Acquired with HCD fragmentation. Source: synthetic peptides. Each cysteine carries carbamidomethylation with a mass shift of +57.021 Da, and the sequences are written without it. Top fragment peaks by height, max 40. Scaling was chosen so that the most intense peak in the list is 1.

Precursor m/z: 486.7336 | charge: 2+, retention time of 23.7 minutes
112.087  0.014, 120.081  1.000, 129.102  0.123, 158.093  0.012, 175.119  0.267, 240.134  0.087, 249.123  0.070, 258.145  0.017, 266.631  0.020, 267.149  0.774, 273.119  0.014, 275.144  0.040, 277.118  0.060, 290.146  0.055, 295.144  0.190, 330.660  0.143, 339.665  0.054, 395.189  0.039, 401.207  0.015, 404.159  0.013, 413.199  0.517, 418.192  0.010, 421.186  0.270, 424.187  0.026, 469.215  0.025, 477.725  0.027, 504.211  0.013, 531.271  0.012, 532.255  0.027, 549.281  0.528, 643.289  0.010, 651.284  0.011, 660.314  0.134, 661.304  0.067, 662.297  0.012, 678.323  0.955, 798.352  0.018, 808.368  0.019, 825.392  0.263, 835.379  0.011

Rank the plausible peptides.
FFEKMDR (confident, 99%)

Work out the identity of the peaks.
mz,ion
112.087,R-NH3 immonium
120.081,F immonium
158.093,y1-NH3
175.119,y1
240.134,int(EK-H2O)
249.123,int(FE-CO)
258.145,int(EK)
266.631,y4-NH3 2+
267.149,a2
273.119,y2-NH3
275.144,y4 2+
277.118,int(FE)
290.146,y2
295.144,b2
330.660,y5-H2O 2+
339.665,y5 2+
404.159,y3-NH3
413.199,y6 2+
421.186,y3
424.187,b3
477.725,parent-H2O 2+
504.211,int(EKMD)
531.271,y4-H2O
532.255,y4-NH3
549.281,y4
660.314,y5-H2O
678.323,y5
798.352,b6
808.368,y6-NH3
825.392,y6

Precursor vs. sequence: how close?
m/z calculated: 486.7340. Resulting error: -0.9 ppm.

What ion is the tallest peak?
At m/z 120.081 the ion is F immonium, which denotes the immonium ion of phenylalanine.

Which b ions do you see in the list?
b2, b3 and b6.